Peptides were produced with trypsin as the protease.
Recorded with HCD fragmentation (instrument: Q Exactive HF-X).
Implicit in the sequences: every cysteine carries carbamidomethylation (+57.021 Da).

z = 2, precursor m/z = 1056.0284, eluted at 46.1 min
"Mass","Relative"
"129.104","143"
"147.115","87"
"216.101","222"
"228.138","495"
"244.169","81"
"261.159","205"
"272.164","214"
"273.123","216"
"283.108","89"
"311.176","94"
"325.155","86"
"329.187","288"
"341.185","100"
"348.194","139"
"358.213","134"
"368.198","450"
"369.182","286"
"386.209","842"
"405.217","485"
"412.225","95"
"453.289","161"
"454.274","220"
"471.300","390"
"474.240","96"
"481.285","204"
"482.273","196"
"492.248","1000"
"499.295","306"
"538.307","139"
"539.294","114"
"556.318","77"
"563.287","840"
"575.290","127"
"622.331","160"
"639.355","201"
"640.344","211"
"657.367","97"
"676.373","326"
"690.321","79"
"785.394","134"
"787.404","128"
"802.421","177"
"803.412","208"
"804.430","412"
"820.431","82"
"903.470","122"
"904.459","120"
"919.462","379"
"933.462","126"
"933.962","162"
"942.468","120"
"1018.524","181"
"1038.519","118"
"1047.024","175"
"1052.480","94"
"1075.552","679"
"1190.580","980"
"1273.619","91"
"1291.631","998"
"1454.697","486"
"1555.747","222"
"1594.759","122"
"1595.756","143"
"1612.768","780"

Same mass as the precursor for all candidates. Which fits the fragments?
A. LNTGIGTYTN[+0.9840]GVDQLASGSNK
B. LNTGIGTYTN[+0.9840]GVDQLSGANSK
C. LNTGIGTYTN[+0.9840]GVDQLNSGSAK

LNTGIGTYTN[+0.9840]GVDQLASGSNK (A).

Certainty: 0.98
Interpreted peaks: {"y5": 492.248, "y13": 1291.631, "y12": 1190.580, "b4": 386.209, "y6": 563.287, "y16": 1612.768, "y11": 1075.552, "b2": 228.138, "y14": 1454.697, "y4": 405.217, "b4-H2O": 368.198, "y8": 804.430, "a5": 471.300, "y9": 919.462, "y7": 676.373, "b5": 499.295, "b3": 329.187, "b4-NH3": 369.182, "y15": 1555.747, "int(NT)": 216.101, "int(NTG)": 273.123, "int(TGI)": 272.164, "b7-NH3": 640.344, "b8-NH3": 803.412, "y2": 261.159, "b5-H2O": 481.285, "b7-H2O": 639.355, "b5-NH3": 482.273, "y10": 1018.524, "b8-H2O": 802.421, "p-H2O²⁺": 1047.024, "y19-H2O²⁺ isotope": 933.962, "y16-NH3": 1595.756, "y1-H2O": 129.104, "y3": 348.194, "b6-H2O": 538.307, "a4": 358.213, "y8-NH3": 787.404, "y19-H2O²⁺": 933.462, "b9-H2O": 903.470, "y16-H2O": 1594.759, "b9-NH3": 904.459, "y19²⁺": 942.468, "b6-NH3": 539.294, "b7": 657.367, "y5-H2O": 474.240, "b3-H2O": 311.176, "y13-H2O": 1273.619, "y1": 147.115, "b8": 820.431, "b6": 556.318}